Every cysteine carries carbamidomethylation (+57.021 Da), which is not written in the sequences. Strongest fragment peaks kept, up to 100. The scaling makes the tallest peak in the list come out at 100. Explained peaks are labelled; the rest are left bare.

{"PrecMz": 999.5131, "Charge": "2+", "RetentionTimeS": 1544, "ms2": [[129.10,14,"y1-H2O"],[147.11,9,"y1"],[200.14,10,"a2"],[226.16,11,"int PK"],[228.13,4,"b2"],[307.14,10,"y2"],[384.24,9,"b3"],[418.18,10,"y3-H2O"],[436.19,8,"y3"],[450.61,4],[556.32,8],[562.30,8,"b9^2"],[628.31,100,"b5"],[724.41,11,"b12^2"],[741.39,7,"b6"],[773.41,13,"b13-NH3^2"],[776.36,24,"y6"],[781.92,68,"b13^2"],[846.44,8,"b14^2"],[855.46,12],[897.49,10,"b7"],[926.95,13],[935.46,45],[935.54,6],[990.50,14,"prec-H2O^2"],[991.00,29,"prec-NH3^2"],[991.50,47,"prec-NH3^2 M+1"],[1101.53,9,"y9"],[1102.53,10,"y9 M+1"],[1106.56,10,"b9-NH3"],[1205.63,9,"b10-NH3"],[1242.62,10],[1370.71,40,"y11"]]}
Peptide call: NLREDIRPEVPKDECK, near certain
Molecular formula: C83H140N26O29S
Monoisotopic mass: 1997.0000 Da
Mass error: +5.8 ppm
Cleavages seen: 11 of 15
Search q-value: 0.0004
Precursor neutral mass: 1997.012 Da

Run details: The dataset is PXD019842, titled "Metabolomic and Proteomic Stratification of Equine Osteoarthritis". Sample species: Equus caballus. Sample details: material: synovial fluid; extract: native (no depletion). Peptides were generated by digestion with trypsin. Instrument of acquisition: Q Exactive.